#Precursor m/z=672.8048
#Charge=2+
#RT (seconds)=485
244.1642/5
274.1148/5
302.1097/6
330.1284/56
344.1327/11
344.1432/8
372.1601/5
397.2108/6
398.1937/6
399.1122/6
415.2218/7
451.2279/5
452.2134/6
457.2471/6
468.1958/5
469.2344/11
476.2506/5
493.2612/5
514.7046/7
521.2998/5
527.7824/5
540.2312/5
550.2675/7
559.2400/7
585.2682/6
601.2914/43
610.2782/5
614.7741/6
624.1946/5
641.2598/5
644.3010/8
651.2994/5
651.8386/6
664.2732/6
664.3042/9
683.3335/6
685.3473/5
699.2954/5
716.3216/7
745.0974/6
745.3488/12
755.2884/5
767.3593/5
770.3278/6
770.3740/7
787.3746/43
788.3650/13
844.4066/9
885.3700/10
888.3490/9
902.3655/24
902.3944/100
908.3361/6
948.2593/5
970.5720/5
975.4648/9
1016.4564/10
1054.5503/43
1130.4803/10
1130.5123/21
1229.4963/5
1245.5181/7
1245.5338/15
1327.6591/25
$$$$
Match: VDDIDWDQNPK
Confidence in the match: 99%
Formula: C58H85N15O22
Theoretical neutral mass: 1343.5994 Da
Precursor error: -3.2 ppm
Matched intensity: 44%
Bond coverage: 7 of 10
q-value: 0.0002
Protein: Piwi-like protein 1 (Piwil1, Q9JMB7)
What each peak is: y2 at 244.1642 | y5 at 601.2914 | y6 at 787.3746 | y7 at 902.3944 | y9 at 1130.5123 | y10 at 1245.5338 | b3 at 330.1284 | y4-17 at 469.2344 | y7-17 at 885.3700 | b5-18 at 540.2312 | DW internal at 302.1097 | DDI internal at 344.1432

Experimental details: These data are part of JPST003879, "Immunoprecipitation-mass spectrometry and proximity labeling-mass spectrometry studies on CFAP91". Sampled organism(s): Mus musculus. The sample: method: nanoLC-MS/MS, timsTOF Pro. Cleaved with trypsin.